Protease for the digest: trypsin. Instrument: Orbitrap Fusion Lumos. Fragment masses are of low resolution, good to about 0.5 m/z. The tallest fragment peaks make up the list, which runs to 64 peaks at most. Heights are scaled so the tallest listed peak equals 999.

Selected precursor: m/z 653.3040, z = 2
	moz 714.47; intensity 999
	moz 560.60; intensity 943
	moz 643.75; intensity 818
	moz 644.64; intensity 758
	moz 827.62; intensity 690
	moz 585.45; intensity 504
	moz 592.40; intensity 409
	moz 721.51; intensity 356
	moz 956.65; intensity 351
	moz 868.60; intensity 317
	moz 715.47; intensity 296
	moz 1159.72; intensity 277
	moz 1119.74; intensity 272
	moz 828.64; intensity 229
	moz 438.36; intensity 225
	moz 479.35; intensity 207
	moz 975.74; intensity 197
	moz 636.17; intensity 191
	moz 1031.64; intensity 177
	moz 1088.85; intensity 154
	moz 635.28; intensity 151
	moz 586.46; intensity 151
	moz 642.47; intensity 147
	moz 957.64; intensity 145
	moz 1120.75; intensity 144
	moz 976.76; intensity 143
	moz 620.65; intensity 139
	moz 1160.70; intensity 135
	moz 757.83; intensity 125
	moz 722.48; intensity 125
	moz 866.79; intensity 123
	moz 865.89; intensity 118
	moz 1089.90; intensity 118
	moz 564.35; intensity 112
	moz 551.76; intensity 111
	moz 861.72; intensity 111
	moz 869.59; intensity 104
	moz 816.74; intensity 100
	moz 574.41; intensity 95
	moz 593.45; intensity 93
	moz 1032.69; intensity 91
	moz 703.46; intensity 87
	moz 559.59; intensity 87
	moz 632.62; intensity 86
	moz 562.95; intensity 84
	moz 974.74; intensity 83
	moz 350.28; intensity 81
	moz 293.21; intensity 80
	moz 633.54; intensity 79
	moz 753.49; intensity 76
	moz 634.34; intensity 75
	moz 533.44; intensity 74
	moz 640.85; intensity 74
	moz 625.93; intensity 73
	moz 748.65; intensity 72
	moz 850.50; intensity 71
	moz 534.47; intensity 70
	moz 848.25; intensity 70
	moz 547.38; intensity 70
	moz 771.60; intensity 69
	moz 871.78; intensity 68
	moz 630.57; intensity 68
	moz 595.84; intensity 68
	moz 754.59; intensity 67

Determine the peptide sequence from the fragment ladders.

Charge 2+ and m/z 653.3040 put the neutral mass of the precursor at 1304.593 Da.

y series read C-terminus first; origin at water plus a proton (19.018):
y? 438.36: +419.34 = an open gap
y? 585.45: +147.09 = F
y? 714.47: +129.02 = E
y? 827.62: +113.15 = L/I
y? 956.65: +129.03 = E
y? 1119.74: +163.09 = Y
Gap from the last y ion to MH+: 185.86 = a gap that could be W, or A + D, or E + G, or S + V

Take a proton (1.007) as the start and read the b series from the N-terminus:
b? 350.28: +349.27 = a gap that could be W + Y
b? 479.35: +129.07 = E
b? 592.40: +113.05 = L/I
b? 721.51: +129.11 = E
b? 868.60: +147.09 = F
b? 1031.64: +163.04 = Y
b? 1159.72: +128.08 = K/Q
Final b -> MH+ less water: 127.87 = K/Q

These steps get as far as [185.86]YELEFY(K/Q)(K/Q), leaving the gaps open. Mass does not tell L from I, so L stands for either.

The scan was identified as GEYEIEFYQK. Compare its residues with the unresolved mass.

- GE: calculated 186.064, observed 185.86
Its calculated mass is 1304.592 Da, and the precursor gives 1304.593.

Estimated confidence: firm
Explained peaks: y5 = 714.47; y8^2 = 560.60; y6 = 827.62; y4 = 585.45; b5 = 592.40; b6 = 721.51; y7 = 956.65; b7 = 868.60; y5 iso1 = 715.47; b9 = 1159.72; y8 = 1119.74; y6 iso1 = 828.64; y3 = 438.36; b4 = 479.35; b8 = 1031.64; y4 iso1 = 586.46; y7 iso1 = 957.64; y8 iso1 = 1120.75; b9 iso1 = 1160.70; b6 iso1 = 722.48; b7 iso1 = 869.59; b5-H2O = 574.41; b5 iso1 = 593.45; b8 iso1 = 1032.69; b6-H2O = 703.46; b3 = 350.28; b7-H2O = 850.50